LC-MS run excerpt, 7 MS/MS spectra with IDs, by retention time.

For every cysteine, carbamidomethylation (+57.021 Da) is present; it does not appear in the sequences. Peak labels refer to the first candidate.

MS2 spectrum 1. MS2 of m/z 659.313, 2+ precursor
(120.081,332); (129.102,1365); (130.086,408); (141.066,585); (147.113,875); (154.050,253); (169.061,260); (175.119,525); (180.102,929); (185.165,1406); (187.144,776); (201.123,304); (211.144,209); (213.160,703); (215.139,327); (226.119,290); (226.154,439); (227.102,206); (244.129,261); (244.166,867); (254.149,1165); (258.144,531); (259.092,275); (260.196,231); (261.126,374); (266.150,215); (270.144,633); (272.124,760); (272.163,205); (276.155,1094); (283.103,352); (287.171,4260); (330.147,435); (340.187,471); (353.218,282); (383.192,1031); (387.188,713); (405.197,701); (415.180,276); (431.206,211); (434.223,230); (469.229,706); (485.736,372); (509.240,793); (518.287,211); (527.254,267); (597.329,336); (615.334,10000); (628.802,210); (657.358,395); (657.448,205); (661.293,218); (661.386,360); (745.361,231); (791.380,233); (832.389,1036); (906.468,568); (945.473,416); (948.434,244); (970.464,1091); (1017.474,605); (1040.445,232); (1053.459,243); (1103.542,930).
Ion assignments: {"y1-H2O": 129.102, "y1-NH3": 130.086, "y1": 147.113, "b2": 201.123, "b3-H2O": 330.147, "y3": 431.206, "y8++": 485.736, "y8-CH4SO": 906.468, "y8": 970.464}
Candidates:
#1 ISM[Oxidation]PDVDLHM[Oxidation]K: fairly high, 90%

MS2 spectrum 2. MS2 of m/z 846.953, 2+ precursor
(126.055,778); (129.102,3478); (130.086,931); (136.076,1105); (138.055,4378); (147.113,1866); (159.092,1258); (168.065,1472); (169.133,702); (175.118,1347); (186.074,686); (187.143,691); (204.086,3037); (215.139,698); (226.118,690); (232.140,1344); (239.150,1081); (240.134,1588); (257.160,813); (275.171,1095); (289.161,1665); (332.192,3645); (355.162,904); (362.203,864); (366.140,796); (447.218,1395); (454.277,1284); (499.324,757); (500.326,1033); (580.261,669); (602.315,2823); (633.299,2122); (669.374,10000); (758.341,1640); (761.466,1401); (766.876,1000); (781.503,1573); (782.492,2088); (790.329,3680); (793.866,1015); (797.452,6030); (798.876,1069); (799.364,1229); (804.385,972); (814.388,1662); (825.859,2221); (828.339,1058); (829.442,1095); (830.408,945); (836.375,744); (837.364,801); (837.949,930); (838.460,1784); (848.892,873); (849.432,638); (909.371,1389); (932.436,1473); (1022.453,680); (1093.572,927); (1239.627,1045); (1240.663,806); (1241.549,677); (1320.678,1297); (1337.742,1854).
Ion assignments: {"y1-H2O": 129.102, "y1-NH3": 130.086, "y1": 147.113, "y3-H2O": 257.160, "y3": 275.171, "y4": 362.203, "b4": 454.277, "b7": 761.466, "precursor-H2O++": 837.949, "y11": 932.436, "y14": 1239.627}
Candidates:
#1 LPSRPPLPGSGGSQSGAK: fairly high, 85%

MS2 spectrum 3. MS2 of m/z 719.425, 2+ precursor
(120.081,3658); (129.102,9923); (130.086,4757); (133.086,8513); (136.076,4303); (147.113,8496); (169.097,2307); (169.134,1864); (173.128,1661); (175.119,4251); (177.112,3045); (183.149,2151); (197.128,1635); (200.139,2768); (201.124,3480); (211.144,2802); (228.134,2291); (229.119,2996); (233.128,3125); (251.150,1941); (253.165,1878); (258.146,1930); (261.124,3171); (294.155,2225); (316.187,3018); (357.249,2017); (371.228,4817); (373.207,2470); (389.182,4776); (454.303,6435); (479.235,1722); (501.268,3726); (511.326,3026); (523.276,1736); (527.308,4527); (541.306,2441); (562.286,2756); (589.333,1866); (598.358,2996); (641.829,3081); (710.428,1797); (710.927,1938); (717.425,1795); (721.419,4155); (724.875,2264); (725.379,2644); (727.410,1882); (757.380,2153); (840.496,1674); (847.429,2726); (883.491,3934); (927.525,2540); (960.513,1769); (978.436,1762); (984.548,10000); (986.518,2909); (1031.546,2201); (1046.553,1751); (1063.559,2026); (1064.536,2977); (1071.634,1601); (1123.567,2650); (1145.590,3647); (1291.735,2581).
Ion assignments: {"y1-H2O": 129.102, "y1-NH3": 130.086, "y1": 147.113, "b2-NH3": 253.165, "int(ISG)": 258.146, "y3": 357.249, "y4": 454.303, "y5": 511.326, "b10++": 541.306, "y6": 598.358, "precursor-H2O++": 710.428, "precursor-H2O++ M+1": 710.927, "b6": 727.410, "b7": 840.496, "b8": 927.525, "b9": 984.548, "b12": 1291.735}
Candidates:
#1 LRETLNISGPPLK: high, 99%

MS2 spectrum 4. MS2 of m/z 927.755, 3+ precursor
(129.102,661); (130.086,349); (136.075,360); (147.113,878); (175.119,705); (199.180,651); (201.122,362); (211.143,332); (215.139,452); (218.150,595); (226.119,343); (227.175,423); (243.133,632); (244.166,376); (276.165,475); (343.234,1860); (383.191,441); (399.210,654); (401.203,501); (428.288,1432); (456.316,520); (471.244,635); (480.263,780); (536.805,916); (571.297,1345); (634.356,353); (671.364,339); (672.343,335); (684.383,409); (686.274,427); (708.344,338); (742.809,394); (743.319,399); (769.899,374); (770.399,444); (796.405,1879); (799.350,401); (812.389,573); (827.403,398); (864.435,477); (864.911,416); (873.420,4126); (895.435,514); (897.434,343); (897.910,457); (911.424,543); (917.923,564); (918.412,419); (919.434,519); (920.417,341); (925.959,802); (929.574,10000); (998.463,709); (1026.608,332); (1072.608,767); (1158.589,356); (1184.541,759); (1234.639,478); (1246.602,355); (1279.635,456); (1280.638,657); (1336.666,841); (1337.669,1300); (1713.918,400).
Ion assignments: {"y1": 175.119, "b3": 399.210, "y5": 571.297, "b12++": 686.274, "b6": 708.344, "b13++": 742.809, "y7": 796.405, "b14++": 799.350, "y8": 911.424, "y9": 998.463, "y10": 1184.541}
Candidates:
#1 NRQPPDSGPM[Oxidation]CDLLWSDPQPQNGR: fairly high, 90%

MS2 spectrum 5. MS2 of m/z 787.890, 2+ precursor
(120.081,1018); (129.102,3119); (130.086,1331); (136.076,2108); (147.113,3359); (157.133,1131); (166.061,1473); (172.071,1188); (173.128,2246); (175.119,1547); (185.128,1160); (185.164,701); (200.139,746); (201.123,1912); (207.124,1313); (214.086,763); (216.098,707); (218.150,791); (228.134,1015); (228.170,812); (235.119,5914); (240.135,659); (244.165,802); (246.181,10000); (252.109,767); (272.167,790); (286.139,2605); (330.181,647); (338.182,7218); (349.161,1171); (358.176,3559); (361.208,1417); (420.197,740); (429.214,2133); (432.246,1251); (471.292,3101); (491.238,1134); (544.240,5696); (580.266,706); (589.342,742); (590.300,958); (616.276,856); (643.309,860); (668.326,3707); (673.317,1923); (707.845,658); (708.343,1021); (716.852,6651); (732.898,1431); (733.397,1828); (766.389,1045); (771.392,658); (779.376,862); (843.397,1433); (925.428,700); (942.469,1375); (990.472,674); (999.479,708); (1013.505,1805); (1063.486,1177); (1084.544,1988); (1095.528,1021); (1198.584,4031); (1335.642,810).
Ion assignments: {"y1-H2O": 129.102, "y1-NH3": 130.086, "y1": 147.113, "b2": 172.071, "y2-H2O": 200.139, "y2-NH3": 201.123, "y2": 218.150, "y5": 471.292, "precursor-NH3++": 779.376, "y10": 1063.486}
Candidates:
#1 GNINICLM[Oxidation]GDPGVAK: fairly high, 90%

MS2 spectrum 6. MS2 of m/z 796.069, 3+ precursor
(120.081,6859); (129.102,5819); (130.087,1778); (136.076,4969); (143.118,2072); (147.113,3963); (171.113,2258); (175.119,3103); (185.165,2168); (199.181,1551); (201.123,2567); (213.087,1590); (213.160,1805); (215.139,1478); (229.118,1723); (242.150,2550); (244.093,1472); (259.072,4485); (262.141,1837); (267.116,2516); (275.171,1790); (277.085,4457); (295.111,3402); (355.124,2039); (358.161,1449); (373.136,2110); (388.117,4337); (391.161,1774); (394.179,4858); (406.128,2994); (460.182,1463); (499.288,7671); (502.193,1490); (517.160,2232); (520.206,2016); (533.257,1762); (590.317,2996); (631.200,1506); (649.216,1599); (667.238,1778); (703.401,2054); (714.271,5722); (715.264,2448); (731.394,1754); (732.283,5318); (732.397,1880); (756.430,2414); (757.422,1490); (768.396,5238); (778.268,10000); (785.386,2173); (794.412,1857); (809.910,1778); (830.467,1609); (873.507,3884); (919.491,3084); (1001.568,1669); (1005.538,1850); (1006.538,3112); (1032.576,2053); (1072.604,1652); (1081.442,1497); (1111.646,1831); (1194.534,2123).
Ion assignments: {"imm F": 120.081, "y1-H2O": 129.102, "y1-NH3": 130.087, "imm Y": 136.076, "y1": 147.113, "y2": 262.141, "y5": 590.317, "y6": 703.401, "b6": 768.396, "y15++": 809.910, "y8": 873.507, "y9": 1001.568, "y10": 1072.604}
Candidates:
#1 KYSEFLPSM[Oxidation]QSAQGLITQVDK: fairly high, 90%

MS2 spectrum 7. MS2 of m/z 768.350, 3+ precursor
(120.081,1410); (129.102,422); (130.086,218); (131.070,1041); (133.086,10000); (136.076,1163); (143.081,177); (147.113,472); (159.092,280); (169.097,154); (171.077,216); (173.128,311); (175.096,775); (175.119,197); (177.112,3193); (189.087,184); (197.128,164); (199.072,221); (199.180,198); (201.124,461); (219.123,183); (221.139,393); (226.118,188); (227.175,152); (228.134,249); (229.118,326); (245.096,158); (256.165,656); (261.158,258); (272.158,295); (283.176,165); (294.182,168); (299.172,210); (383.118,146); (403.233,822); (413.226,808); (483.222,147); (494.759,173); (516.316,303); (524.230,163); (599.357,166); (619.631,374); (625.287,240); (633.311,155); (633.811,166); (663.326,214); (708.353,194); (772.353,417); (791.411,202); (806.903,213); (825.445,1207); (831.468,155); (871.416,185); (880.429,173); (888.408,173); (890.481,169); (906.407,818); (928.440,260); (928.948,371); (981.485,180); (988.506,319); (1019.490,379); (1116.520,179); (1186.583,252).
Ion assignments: {"imm F": 120.081, "y1-H2O": 129.102, "y1-NH3": 130.086, "imm Y": 136.076, "y1": 147.113, "a2": 189.087, "b2-H2O": 199.072, "y2": 294.182, "y11++": 633.311, "y11++ M+1": 633.811, "y6-NH3": 663.326, "y14++": 806.903, "y15-H2O++": 871.416, "y8": 880.429, "y16++": 928.948, "y9": 981.485}
Candidates:
#1 ESDDPM[Oxidation]AYIHFTAEGEVTFK: fairly high, 90%

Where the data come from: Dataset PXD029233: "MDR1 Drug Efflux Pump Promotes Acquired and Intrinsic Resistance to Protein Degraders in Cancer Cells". This sample is of Homo sapiens origin. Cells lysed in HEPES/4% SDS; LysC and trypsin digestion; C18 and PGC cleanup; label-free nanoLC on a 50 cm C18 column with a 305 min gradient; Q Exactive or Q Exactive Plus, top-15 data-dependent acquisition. Sample details: strain: SUM159; material: cancer cells; resistance: MZ1-resistant; extract: total proteome. Enzyme: trypsin. The data were collected using HCD fragmentation.